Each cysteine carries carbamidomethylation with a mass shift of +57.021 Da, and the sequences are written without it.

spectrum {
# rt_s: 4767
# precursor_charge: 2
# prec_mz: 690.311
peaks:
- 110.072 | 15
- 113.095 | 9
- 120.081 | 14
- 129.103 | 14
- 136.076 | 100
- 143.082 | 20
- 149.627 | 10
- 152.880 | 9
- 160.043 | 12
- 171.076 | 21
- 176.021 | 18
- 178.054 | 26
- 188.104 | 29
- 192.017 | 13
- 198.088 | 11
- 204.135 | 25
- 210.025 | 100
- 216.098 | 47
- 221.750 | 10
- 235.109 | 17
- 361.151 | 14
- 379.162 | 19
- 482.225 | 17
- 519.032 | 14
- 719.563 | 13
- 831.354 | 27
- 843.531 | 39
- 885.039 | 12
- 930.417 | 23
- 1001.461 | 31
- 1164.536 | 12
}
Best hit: NTYAVAYDYDGK (near certain, 99%)
Modifications: none
Bond coverage: 6 of 11
From protein: Uncharacterized protein (LtaPh_0503500, A0A640K7X8)
Organism: Leishmania tarentolae
Observed mass: 1378.607 Da
Order not fixed by the main ion series: N1-T2, A6-D8, Y9-D10, G11-K12
Assigned peaks: 204.135 -> y2, 482.225 -> y4, 831.354 -> y7, 930.417 -> y8, 1001.461 -> y9, 216.098 -> b2, 379.162 -> b3, 129.103 -> y1-H2O, 198.088 -> b2-H2O, 361.151 -> b3-H2O, 188.104 -> a2, 235.109 -> int. YA, 136.076 -> imm. Y

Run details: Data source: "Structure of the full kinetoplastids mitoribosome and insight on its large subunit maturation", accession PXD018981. Species in the dataset: Leishmania tarentolae and Trypanosoma cruzi cruzi. The sample was digested using trypsin. What were the spectra measured on? Q Exactive.